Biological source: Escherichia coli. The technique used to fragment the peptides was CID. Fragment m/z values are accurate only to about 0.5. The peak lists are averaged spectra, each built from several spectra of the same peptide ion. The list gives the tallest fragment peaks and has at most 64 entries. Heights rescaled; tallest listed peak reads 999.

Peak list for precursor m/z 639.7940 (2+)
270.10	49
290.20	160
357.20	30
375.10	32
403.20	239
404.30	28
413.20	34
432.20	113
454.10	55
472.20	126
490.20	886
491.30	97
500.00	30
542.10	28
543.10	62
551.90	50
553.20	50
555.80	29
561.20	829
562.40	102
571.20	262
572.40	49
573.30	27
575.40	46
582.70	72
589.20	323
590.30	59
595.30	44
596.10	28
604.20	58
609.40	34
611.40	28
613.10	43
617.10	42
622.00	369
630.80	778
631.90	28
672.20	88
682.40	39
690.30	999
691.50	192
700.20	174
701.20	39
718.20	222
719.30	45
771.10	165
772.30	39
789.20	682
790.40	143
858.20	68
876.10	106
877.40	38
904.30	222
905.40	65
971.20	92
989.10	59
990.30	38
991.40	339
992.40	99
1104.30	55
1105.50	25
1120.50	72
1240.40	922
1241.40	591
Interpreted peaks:
| m/z | ion |
|---|---|
| 270.10 | b3-H2O |
| 290.20 | y2 |
| 357.20 | b4-H2O |
| 375.10 | b4 |
| 403.20 | y3 |
| 404.30 | y3 M+1 |
| 472.20 | y4-H2O or b5-H2O |
| 490.20 | y4 |
| 491.30 | y4 M+1 |
| 561.20 | y5 |
| 571.20 | b6-H2O |
| 589.20 | b6 |
| 590.30 | b6 M+1 |
| 604.20 | y11²⁺ |
| 630.80 | prec-H2O²⁺ |
| 672.20 | y6-H2O |
| 690.30 | y6 |
| 700.20 | b7-H2O |
| 701.20 | b7-H2O M+1 |
| 718.20 | b7 |
| 719.30 | b7 M+1 |
| 789.20 | y7 or b8 |
| 858.20 | b9-H2O |
| 904.30 | y8 |
| 905.40 | y8 M+1 |
| 991.40 | y9 |
| 992.40 | y9 M+1 |
| 1104.30 | b11 |
| 1105.50 | b11 M+1 |
| 1120.50 | y10 |
Ranked matches:
1) ASESDVEASLDR (99%)
Modified residues: none | Protein: Succinate dehydrogenase flavoprotein subunit (sdhA, P0AC41) | Position in protein: 432-443 | Species: Escherichia coli